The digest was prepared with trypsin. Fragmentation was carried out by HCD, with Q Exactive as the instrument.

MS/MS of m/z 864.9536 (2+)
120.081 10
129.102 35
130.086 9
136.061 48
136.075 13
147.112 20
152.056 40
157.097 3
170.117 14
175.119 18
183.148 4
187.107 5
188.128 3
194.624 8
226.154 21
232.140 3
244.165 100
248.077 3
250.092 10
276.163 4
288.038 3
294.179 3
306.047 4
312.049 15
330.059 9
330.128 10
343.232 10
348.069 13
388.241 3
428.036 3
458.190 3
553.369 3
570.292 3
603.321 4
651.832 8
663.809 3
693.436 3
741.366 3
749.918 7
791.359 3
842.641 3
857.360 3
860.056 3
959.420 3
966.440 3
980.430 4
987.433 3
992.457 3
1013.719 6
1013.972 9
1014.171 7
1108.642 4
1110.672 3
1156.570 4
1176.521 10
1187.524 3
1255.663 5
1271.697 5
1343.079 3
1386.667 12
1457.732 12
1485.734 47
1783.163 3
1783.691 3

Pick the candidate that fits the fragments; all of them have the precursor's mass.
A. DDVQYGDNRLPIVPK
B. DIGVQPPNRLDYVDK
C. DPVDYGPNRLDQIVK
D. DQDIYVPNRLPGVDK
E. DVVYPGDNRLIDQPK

Candidate A, DDVQYGDNRLPIVPK.

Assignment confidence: very high, 99%
Peak assignments:
244.165	y2
1485.734	b13
129.102	y1-H2O
226.154	y2-H2O
147.112	y1
136.075	immonium Y
1457.732	a13
1386.667	b12
343.232	y3
1176.521	b10
330.128	b3
130.086	y1-NH3
749.918	y13(2+)
1271.697	y11
1108.642	y10
458.190	b4
553.369	y5